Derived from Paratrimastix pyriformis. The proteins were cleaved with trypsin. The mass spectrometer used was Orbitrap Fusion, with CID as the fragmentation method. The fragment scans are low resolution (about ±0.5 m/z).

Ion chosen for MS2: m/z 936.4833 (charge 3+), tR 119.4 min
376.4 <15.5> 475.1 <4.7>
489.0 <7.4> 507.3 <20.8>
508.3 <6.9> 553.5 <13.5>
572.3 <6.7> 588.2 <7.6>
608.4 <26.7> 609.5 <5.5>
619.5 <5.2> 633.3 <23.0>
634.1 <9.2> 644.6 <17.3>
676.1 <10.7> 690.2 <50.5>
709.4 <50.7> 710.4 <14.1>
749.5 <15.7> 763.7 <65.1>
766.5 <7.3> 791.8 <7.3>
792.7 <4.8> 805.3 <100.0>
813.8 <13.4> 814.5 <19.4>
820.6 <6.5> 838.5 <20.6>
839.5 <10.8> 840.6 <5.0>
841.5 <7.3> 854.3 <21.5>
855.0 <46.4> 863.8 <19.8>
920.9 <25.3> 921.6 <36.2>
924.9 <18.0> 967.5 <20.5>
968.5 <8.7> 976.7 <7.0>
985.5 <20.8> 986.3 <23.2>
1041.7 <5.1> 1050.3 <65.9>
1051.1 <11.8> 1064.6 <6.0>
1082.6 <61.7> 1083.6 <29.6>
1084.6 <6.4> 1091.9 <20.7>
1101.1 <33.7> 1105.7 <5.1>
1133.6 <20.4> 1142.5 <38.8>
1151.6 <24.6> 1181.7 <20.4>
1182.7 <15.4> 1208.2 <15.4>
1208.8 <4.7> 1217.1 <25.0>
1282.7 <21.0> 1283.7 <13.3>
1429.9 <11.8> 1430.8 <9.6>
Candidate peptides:
* [TMT6plex]-TIQHGPIEC[Carbamidomethyl]LFTVDEETTMK[TMT6plex]: 99%
PTMs: a TMT 6/10/11-plex tag on the N-terminus, carbamidomethylation on C9 and a TMT 6/10/11-plex tag on K20
Explained intensity: 55%
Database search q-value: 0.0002
From protein: Aminoacyl-histidine dipeptidase (PAPYR_4967, A0ABQ8UIW2)
Organism: Paratrimastix pyriformis
Residues whose order the peaks leave open: T1-Q3, H4-G5, P6-I7, E16-T17
What each peak is: y1 (376.4), y2 (507.3), y3 (608.4), y5 (838.5), y6 (967.5), y7 (1082.6), y8 (1181.7), y9 (1282.7), b3 (572.3), b5 (766.5), b7 2+ (489.0), b8 (1105.7), b8 2+ (553.5), b9 2+ (633.3), b10 2+ (690.2), b11 2+ (763.7), b12 2+ (813.8), b13 2+ (863.8), b14 2+ (920.9), b15 2+ (985.5), y7-H2O (1064.6), b5-NH3 (749.5), y4 or b4 (709.4), y16 2+ or b16 2+ (1050.3), b18-H2O 2+ or b18-NH3 2+ (1142.5), y2 isotope (508.3), y3 isotope (609.5), y5 isotope (839.5), y6 isotope (968.5), y7 isotope (1083.6), y9 isotope (1283.7)